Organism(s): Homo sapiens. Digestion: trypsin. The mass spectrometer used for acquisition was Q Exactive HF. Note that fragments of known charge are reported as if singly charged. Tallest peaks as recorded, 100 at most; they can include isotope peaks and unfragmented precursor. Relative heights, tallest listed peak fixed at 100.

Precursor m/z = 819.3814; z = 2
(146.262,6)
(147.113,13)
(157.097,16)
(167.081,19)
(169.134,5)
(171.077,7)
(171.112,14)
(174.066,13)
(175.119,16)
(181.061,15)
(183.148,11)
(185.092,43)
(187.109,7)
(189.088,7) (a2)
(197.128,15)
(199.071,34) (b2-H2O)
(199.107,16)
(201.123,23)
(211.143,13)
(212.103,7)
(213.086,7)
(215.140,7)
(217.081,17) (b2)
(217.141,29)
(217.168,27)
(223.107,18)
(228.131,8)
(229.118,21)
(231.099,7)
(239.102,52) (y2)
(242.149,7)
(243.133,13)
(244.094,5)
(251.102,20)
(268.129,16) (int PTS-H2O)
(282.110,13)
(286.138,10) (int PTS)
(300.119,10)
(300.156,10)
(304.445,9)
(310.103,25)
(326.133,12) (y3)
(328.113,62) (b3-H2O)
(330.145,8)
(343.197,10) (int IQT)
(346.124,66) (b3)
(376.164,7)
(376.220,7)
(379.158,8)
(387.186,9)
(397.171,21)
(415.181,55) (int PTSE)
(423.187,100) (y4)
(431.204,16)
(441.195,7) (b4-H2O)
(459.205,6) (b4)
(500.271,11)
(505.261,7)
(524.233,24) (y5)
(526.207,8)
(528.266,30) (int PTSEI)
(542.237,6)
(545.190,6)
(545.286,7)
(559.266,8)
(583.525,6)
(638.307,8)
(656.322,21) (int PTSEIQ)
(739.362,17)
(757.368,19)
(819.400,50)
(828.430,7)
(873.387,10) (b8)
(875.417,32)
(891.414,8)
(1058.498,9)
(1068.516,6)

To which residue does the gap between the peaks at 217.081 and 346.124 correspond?
Measured gap 129.043 versus residue mass 129.043: a match to glutamate (E).

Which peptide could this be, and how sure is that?
ESEIPTSEIQTPSYG
Match probability: 0.99

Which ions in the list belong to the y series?
y2, y3, y4 and y5.

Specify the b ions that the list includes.
b2, b3, b4 and b8.

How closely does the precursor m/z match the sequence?
The expected m/z is 819.3807, making the error +0.9 ppm.

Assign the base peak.
For m/z 423.187, the assignment is y4: the last 4 residues (PSYG), charge 1+.